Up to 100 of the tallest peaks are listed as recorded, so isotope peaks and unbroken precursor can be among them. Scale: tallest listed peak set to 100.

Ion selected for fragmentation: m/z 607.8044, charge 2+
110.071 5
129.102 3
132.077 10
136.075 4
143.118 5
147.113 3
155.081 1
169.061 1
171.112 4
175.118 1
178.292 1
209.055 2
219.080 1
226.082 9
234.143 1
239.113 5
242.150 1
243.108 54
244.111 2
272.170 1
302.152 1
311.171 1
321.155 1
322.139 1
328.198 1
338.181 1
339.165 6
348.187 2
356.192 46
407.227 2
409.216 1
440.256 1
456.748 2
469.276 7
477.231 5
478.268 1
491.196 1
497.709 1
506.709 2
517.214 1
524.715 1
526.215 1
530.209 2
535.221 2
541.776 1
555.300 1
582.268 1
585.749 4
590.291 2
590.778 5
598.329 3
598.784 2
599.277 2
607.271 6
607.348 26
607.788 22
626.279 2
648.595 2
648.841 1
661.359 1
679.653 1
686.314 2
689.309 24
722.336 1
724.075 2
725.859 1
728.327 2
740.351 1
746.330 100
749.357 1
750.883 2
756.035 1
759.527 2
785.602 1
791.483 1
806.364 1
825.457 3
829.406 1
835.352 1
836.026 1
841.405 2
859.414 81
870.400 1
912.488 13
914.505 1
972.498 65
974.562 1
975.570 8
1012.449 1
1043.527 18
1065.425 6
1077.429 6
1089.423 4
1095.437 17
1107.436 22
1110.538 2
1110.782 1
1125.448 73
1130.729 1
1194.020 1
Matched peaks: y1-H2O (129.102); int. LG-CO (143.118); y1 (147.113); int. GP (155.081); int. LG (171.112); b2-NH3 (226.082); y2 (234.143); int. QL (242.150); b2 (243.108); b2+i (244.111); a3 (328.198); b3-H2O (338.181); b3-NH3 (339.165); y3 (348.187); b3 (356.192); b4 (469.276); y4 (477.231); y10-H2O²⁺ (541.776); y6 (689.309); y7-H2O (728.327); y7 (746.330); y8-H2O (841.405); y8 (859.414); y9 (972.498)
Peptide: NQLLGPDENSK [99%]
Mods: none | Elemental formula: C50H83N15O20 | Error: +0.3 ppm | Cleavages seen: 8 of 10 | Protein match: Tyrosine-protein phosphatase non-receptor type 6 (Ptpn6, P29351) | Position in protein: 309-319 | Taxon: Mus musculus | Measured neutral mass: 1213.594 Da | Residues the ladder does not order: N1-Q2, P6-D7

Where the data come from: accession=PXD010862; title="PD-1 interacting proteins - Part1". The sample was taken from Mus musculus. Sample conditions: material: CD4+ effector T cells; extract: Strep-Tactin affinity purification of PD-1 complexes. Proteins were cut into peptides with trypsin. MS/MS acquired on Orbitrap Fusion Lumos. The peak lists were processed by MaxQuant, which moves fragments of known charge to their 1+ m/z.